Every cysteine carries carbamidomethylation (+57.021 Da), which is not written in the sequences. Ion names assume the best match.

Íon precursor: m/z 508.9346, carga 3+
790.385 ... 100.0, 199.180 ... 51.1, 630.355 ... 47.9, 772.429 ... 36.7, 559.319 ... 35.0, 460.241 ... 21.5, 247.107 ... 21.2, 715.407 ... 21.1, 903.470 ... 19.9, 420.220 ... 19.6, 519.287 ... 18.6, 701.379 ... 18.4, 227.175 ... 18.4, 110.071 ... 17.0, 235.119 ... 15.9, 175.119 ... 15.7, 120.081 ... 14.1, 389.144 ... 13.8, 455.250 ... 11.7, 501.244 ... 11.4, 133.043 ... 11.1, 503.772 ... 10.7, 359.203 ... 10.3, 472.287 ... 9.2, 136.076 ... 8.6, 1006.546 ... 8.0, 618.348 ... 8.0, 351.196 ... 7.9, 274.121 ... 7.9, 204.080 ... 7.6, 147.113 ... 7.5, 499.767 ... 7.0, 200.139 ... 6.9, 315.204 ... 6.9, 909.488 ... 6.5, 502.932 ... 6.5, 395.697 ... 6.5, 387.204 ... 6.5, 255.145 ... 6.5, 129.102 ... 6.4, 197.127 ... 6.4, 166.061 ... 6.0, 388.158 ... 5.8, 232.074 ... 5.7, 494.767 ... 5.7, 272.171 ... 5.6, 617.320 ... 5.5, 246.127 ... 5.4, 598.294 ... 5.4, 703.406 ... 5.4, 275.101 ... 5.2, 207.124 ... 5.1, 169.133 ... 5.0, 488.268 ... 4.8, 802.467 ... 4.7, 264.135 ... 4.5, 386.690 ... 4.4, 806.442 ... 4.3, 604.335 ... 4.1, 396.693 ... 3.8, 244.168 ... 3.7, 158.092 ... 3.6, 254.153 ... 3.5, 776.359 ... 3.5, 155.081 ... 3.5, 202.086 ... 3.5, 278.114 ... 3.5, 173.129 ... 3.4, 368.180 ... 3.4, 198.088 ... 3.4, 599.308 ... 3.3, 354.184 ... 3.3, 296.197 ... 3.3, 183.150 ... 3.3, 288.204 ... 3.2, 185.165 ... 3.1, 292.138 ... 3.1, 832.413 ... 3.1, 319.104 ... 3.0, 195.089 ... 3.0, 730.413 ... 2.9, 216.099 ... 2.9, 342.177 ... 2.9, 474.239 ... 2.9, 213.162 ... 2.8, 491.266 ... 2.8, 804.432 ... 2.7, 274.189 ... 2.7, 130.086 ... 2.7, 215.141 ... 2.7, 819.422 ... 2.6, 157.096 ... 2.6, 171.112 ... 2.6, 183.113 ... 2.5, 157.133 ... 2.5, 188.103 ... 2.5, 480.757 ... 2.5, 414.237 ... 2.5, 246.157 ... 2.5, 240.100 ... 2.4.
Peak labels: y1 (175.12); y4 (420.22); y5 (519.29); y6 (618.35); y7 (715.41); y8 (772.43); y9 (909.49); y9 2+ (455.25); y10 (1006.55); y10 2+ (503.77); y1-NH3 (158.09); y10-H2O 2+ (494.77); b2-H2O (274.12); b2-NH3 (275.10); b3-H2O (388.16); b3-NH3 (389.14); b4-H2O (501.24); b5-H2O (598.29); b6-H2O 2+ (368.18); b7-H2O 2+ (396.69); a2 (264.14); precursor-H2O 3+ (502.93); internal PHG (292.14); internal PVV (296.20); imm. H (110.07); imm. Y (136.08)
Call: QYNIPHGPVVGSTR (prob. 99%)
Molecular formula: C67H105N21O20
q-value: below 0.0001
Protein: EMD protein (EMD, Q3SX08)
Residues: 18-31
Taxon: Bos taurus
Order not fixed by the main ion series: Q1-I4, G11-T13
Looks chimeric with: ILCASLSPR, charge 2, m/z 508.78; its peaks: b2 (227.18); y2 (272.17); y3 (359.20); b3 (387.20); y4 (472.29); y5 (559.32); y6 (630.36); y7 (790.39); y8 (903.47)

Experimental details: Material from Bos taurus was analysed. The sample: strain: Holstein; material: rumen epithelium. Protease used: trypsin. Instrument used: Q Exactive HF. Fragmentation used: HCD.